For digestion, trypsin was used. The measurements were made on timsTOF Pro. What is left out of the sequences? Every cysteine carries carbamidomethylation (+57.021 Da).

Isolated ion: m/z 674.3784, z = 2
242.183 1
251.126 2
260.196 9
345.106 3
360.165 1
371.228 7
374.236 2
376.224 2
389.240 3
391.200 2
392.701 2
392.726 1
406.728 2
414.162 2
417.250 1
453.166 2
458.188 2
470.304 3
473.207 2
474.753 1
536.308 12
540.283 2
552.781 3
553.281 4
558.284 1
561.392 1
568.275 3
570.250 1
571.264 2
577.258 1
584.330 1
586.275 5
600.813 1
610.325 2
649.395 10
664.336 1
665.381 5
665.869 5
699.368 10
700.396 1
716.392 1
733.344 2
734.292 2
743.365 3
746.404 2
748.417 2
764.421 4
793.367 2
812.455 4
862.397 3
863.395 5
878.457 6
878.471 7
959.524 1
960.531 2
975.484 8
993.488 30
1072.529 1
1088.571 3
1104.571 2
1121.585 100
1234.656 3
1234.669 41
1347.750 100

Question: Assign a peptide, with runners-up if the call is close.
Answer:
1. ILKDNDLFELK	99%

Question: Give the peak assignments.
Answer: y2 260.20, internal-DND 345.11, y3-H2O 371.23, y3 389.24, b7++ 406.73, internal-DNDL 458.19, b4 470.30, y4 536.31, y9-NH3++ 552.78, y9-NH3++ M+1 553.28, b5 584.33, y5 649.40, precursor-H2O++ 665.38, precursor-NH3++ 665.87, b6 699.37, y6-H2O 746.40, y6 764.42, b7 812.46, y7 878.46, b8 959.52, b8 M+1 960.53, y8-H2O 975.48, y8 993.49, b9 1088.57, y9-NH3 1104.57, y9 1121.59, y10 1234.67, precursor 1347.75

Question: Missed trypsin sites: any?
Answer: Missed cleavage count: 1; located after K3.

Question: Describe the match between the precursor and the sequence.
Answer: The calculated m/z equals 674.3796; accordingly, the error equals -1.7 ppm.

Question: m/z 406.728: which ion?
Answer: m/z 406.728 represents b7++, namely the first 7 residues (ILKDNDL), charge 2+.